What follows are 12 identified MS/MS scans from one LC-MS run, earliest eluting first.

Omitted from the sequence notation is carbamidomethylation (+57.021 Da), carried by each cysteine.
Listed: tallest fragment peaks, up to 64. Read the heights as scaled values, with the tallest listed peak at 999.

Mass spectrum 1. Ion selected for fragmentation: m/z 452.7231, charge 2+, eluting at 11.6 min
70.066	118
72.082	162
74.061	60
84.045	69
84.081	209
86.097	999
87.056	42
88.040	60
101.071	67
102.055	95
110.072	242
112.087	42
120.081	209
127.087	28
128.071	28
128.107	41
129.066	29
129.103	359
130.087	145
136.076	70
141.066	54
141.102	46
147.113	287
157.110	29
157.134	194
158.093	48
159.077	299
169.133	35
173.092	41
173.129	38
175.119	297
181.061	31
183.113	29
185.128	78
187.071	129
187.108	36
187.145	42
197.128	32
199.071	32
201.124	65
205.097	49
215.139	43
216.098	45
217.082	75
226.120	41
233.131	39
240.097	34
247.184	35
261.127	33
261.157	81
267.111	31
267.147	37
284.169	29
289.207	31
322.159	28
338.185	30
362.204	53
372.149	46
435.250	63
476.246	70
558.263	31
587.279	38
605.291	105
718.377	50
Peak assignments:
ion	m/z
immonium L/I	86.097
y(1)-H2O	129.103
a(2)	159.077
y(1)	147.113
immonium K-NH3	84.081
y(1)-NH3	130.087
b(2)	187.071
y(5)	605.291
immonium E	102.055
y(2)	261.157
y(4)	476.246
immonium E-H2O	84.045
a(1)	88.040
immonium T	74.061
y(3)	362.204
y(6)	718.377
immonium N	87.056
y(5)-H2O	587.279
Call: DAIENTNK (prob. 0.99)

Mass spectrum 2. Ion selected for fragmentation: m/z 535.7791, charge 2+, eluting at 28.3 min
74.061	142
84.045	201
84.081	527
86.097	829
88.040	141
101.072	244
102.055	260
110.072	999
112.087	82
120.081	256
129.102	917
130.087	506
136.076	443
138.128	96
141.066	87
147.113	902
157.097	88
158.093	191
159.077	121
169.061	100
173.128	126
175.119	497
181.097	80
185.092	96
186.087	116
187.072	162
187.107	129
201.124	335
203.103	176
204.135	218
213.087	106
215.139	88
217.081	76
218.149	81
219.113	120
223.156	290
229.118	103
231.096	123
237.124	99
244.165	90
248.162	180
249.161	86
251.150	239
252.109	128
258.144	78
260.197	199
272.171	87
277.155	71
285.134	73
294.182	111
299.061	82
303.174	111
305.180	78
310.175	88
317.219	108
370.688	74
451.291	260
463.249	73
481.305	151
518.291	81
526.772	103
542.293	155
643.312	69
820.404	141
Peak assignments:
ion	m/z
immonium H	110.072
y(1)-H2O	129.102
y(1)	147.113
immonium L/I	86.097
immonium K-NH3	84.081
y(1)-NH3	130.087
a(2)	223.156
immonium E	102.055
b(2)	251.150
immonium E-H2O	84.045
y(2)	248.162
immonium T	74.061
y(8)	820.404
immonium D	88.040
precursor-H2O++	526.772
y(3)	305.180
y(5)	463.249
Call: HLDELSAGTK (prob. 0.99)

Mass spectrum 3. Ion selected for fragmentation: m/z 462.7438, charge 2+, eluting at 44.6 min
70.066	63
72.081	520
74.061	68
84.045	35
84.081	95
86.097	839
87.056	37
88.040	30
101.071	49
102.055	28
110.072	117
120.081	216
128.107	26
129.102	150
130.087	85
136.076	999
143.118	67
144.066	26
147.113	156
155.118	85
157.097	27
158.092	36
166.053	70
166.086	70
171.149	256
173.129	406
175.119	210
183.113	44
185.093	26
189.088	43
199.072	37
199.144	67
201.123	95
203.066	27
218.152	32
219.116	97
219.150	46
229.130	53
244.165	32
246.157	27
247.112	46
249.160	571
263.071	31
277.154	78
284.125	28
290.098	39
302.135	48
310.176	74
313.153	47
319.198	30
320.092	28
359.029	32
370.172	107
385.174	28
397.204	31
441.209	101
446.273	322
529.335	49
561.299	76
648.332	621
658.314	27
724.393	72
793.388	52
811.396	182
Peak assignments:
ion	m/z
immonium Y	136.076
immonium L/I	86.097
y(6)	648.332
a(2)	249.160
SL-CO internal	173.129
y(4)	446.273
y(1)	175.119
y(7)	811.396
SL internal	201.123
b(2)	277.154
y(5)	561.299
y(2)-NH3	229.130
y(7)-H2O	793.388
SL-H2O internal	183.113
SDS internal	290.098
y(1)-NH3	158.092
immonium D	88.040
SD internal	203.066
y(2)	246.157
Call: LYSDSLAR (prob. 0.99)

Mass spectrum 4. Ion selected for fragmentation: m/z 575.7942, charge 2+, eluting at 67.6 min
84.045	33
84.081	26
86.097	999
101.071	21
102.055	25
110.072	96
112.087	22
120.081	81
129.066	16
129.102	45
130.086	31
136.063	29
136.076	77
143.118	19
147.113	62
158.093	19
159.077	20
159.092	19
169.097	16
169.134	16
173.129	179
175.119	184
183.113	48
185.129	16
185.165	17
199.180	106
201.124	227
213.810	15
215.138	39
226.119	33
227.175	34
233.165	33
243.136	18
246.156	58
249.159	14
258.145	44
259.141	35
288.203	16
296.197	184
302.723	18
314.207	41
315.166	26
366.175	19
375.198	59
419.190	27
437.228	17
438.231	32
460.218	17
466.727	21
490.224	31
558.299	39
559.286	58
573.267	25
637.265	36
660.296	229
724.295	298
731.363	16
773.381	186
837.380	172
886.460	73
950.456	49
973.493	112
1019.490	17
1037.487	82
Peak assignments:
ion	m/z
immonium L/I	86.097
y(6)	724.295
y(6)-CH4SO	660.296
b(2)	201.124
y(7)-CH4SO	773.381
y(1)	175.119
b(3)-H2O	296.197
a(2)	173.129
y(7)	837.380
y(9)-CH4SO	973.493
II-CO internal	199.180
y(9)	1037.487
y(8)-CH4SO	886.460
y(3)	375.198
y(2)	246.156
y(8)	950.456
b(2)-H2O	183.113
b(3)	314.207
y(5)	637.265
II internal	227.175
immonium E-H2O	84.045
y(4)	490.224
y(7)++	419.190
immonium E	102.055
immonium R-NH3	112.087
y(8)-H2O++	466.727
y(1)-NH3	158.093
y(9)-H2O	1019.490
Call: ISIISM(+15.99)DEAR (prob. 0.99)

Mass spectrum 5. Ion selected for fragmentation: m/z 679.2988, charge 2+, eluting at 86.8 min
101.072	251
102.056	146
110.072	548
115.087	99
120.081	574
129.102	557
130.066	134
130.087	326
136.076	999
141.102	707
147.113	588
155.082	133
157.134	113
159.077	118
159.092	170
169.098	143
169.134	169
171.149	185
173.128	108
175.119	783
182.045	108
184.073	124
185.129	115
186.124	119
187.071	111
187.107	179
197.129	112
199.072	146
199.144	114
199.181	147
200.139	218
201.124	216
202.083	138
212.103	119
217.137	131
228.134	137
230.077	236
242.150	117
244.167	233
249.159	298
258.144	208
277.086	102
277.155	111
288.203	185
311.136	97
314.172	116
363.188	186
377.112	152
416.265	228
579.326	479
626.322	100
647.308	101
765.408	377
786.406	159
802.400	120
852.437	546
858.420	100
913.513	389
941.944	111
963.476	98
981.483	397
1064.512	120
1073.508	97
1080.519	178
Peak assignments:
ion	m/z
immonium Y	136.076
y(1)	175.119
y(6)	852.437
y(4)	579.326
y(7)	981.483
y(5)	765.408
immonium Q	101.072
b(2)	230.077
y(3)	416.265
y(2)	288.203
immonium W	159.092
b(3)	377.112
immonium E	102.056
a(2)	202.083
y(8)-CH4SO	1064.512
y(7)-H2O	963.476
Call: NDM(+15.99)ESWYQLR (prob. 0.99)

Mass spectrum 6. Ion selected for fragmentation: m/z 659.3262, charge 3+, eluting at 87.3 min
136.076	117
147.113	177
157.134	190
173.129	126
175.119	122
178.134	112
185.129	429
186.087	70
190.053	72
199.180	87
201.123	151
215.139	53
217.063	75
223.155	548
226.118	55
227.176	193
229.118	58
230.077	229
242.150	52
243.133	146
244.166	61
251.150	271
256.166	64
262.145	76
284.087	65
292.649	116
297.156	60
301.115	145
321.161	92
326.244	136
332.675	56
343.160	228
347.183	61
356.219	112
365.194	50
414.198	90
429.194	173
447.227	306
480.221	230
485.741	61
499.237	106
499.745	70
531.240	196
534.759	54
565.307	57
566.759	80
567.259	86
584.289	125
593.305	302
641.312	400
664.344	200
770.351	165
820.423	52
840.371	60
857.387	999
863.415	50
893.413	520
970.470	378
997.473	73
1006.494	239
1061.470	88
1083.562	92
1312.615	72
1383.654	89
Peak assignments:
ion	m/z
y(8)	857.387
a(2)	223.155
b(8)	893.413
IA internal	185.129
y(6)	641.312
y(9)	970.470
y(4)	447.227
b(5)	593.305
b(2)	251.150
b(9)	1006.494
b(4)	480.221
ND internal	230.077
IND internal	343.160
b(6)	664.344
LI internal	227.176
IA-CO internal	157.134
y(8)++	429.194
y(7)	770.351
IS internal	201.123
AND internal	301.115
IS-CO internal	173.129
y(5)	584.289
y(1)	175.119
y(5)++	292.649
y(6)++	321.161
y(10)	1083.562
NDIA internal	414.198
y(13)	1383.654
LI-CO internal	199.180
y(5)-NH3	567.259
y(12)	1312.615
AN internal	186.087
b(3)-H2O	347.183
y(9)++	485.741
y(8)-NH3	840.371
b(5)++	297.156
DI internal	229.118
a(5)	565.307
b(6)++	332.675
y(16)++	863.415
b(3)	365.194
Call: HINDIANDLISEGHGQSR (prob. 0.99)

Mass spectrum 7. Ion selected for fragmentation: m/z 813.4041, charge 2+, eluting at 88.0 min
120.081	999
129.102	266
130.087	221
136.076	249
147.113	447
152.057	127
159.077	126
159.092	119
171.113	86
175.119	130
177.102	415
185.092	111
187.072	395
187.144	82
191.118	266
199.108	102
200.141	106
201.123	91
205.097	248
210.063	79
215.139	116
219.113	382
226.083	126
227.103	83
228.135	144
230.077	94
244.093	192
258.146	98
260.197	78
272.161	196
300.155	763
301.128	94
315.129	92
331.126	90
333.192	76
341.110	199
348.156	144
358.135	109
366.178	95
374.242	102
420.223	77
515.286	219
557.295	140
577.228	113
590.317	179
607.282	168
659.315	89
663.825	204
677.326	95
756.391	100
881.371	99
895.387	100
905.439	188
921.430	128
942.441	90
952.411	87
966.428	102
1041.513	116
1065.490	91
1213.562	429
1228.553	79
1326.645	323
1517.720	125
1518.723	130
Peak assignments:
ion	m/z
b(3)	300.155
y(1)	147.113
y(10)	1213.562
b(2)	187.072
y(11)	1326.645
y(1)-H2O	129.102
y(1)-NH3	130.087
y(11)++	663.825
a(3)	272.161
y(10)++	607.282
a(2)	159.077
immonium W	159.092
y(8)	1041.513
y(5)	677.326
y(7)	942.441
y(5)-H2O	659.315
y(3)	420.223
y(2)	333.192
Call: DAILGDVQHQESWK (prob. 0.99)
Likely co-fragmented peptide: ITPSYVAFSGDQGER [z=2] - y(1) 175.119, b(2) 215.139, y(8) 895.387, y(9) 966.428, y(10) 1065.490, y(11) 1228.553

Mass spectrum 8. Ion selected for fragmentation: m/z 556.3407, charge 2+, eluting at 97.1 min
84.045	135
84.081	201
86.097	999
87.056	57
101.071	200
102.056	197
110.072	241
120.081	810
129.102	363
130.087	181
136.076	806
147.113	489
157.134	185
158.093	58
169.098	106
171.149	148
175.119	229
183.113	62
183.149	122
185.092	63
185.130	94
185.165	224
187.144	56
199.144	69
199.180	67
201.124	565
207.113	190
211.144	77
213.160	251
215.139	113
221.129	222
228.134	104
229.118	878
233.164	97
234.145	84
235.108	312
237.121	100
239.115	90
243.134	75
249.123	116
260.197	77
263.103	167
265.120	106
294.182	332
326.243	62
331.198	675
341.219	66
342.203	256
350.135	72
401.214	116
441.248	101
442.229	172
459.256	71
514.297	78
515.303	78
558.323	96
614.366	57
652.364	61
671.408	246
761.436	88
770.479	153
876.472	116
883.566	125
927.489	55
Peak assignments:
ion	m/z
immonium L/I	86.097
b(2)	229.118
y(3)	331.198
a(2)	201.124
y(1)	147.113
y(1)-H2O	129.102
b(3)	342.203
y(6)	671.408
immonium K-NH3	84.081
immonium Q	101.071
immonium E	102.056
y(1)-NH3	130.087
y(4)-NH3	442.229
y(7)	770.479
immonium E-H2O	84.045
y(8)	883.566
y(4)-H2O	441.248
y(5)	558.323
y(2)	234.145
y(4)	459.256
LVQ internal	341.219
LVL internal	326.243
Call: VELVLVQPSK (prob. 0.99)

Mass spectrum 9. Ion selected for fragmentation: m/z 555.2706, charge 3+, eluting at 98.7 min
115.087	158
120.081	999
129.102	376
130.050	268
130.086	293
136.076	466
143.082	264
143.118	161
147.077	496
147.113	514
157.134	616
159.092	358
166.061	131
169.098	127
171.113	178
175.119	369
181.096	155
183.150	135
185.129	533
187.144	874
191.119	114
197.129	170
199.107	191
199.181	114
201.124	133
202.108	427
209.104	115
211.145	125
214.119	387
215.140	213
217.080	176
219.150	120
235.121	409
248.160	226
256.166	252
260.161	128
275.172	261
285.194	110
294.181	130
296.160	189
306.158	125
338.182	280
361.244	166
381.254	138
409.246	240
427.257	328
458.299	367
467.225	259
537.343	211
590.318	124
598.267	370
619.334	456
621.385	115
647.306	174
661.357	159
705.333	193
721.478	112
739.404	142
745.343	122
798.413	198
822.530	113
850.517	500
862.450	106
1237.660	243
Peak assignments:
ion	m/z
immonium F	120.081
a(2)	187.144
immonium Y	136.076
y(4)	598.267
y(1)	175.119
y(2)	338.182
y(3)	467.225
b(2)	215.140
b(2)-H2O	197.129
b(3)-H2O	294.181
PHA internal	306.158
y(5)	745.343
Call: TIPHAVANDFMEYR (prob. 0.90)

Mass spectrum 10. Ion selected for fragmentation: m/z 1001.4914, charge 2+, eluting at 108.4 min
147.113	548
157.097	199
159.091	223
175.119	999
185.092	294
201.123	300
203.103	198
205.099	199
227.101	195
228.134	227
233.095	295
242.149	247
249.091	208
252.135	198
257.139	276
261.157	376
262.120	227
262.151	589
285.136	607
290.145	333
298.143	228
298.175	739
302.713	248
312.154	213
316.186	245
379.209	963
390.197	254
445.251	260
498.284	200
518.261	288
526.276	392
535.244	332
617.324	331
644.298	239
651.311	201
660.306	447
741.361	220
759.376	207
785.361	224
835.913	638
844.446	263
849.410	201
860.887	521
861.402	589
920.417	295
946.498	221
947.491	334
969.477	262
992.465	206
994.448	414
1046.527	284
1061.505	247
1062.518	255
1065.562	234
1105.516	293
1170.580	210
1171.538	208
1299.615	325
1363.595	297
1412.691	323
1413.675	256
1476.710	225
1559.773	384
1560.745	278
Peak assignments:
ion	m/z
y(1)	175.119
b(3)	379.209
b(4)	526.276
y(14)-CH4SO	1559.773
y(2)	290.145
y(12)-CH4SO	1299.615
y(13)-CH4SO	1412.691
y(12)	1363.595
y(10)	1105.516
b(2)	242.149
y(6)-CH4SO	644.298
y(13)	1476.710
y(11)-CH4SO	1170.580
precursor-H2O++	992.465
a(4)	498.284
Call: LQHFIEEGLVQGVM(+15.99)DDR (prob. 0.90)

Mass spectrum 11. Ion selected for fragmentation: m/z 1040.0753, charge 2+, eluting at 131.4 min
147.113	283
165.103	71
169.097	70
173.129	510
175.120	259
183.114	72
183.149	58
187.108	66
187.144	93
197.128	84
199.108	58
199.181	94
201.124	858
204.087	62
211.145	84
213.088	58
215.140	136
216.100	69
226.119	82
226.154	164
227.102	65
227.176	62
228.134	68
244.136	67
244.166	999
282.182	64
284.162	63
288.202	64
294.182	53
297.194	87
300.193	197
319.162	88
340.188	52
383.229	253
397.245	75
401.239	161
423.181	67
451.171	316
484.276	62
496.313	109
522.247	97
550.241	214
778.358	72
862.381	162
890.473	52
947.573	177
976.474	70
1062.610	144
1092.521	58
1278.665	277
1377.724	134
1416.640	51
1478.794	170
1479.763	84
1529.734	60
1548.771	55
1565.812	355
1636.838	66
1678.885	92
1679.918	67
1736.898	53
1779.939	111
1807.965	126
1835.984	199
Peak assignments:
ion	m/z
y(2)	244.166
b(2)	201.124
a(2)	173.129
y(14)	1565.812
y(1)	147.113
y(11)	1278.665
b(4)-H2O	383.229
b(17)	1835.984
b(3)	300.193
y(8)	947.573
y(13)	1478.794
y(2)-H2O	226.154
b(4)	401.239
y(9)	1062.610
TL internal	215.140
y(12)	1377.724
y(16)	1779.939
b(5)-H2O	496.313
TL-CO internal	187.144
y(15)	1678.885
VP internal	197.128
b(2)-H2O	183.114
b(3)-H2O	282.182
y(14)-NH3	1548.771
b(16)	1736.898
y(16)++	890.473
Call: TVVTLSTVTDDARLYTVPK (prob. 0.99)

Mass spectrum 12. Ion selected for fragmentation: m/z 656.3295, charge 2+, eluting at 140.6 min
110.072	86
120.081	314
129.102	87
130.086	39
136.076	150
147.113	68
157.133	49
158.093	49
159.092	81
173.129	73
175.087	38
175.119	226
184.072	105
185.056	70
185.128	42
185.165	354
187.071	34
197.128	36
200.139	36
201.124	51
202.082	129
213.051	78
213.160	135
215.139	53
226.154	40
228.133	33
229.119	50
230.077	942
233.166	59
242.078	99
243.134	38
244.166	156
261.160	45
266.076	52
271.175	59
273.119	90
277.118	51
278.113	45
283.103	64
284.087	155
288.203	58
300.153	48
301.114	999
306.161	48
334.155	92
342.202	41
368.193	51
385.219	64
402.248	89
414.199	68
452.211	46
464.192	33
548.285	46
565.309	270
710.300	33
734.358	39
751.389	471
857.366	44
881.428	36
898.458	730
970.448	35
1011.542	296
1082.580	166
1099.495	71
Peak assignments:
ion	m/z
b(3)	301.114
b(2)	230.077
y(6)	898.458
y(5)	751.389
immonium F	120.081
y(7)	1011.542
y(4)	565.309
y(1)	175.119
y(8)	1082.580
b(3)-NH3	284.087
immonium Y	136.076
a(2)	202.082
FW internal	334.155
a(3)	273.119
y(3)	402.248
immonium W	159.092
b(2)-NH3	213.051
b(4)	414.199
b(3)-H2O	283.103
y(3)-NH3	385.219
y(2)-NH3	271.175
LF-CO internal	233.166
y(2)	288.203
y(1)-NH3	158.093
AL-CO internal	157.133
FW-CO internal	306.161
DAL internal	300.153
y(4)-NH3	548.285
YN internal	278.113
LF internal	261.160
AL internal	185.128
y(5)-NH3	734.358
y(6)-NH3	881.428
NL-CO internal	200.139
DA internal	187.071
NL internal	228.133
WYN internal	464.192
Call: NDALFWYNLR (prob. 0.99)

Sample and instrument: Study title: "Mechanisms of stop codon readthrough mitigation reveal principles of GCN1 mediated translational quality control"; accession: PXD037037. The study's record names Caenorhabditis elegans and Homo sapiens. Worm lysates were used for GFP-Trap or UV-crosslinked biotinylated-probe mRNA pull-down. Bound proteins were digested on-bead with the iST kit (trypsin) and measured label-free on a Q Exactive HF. The digesting enzyme was trypsin. Fragmentation was carried out by HCD, with Q Exactive HF as the instrument.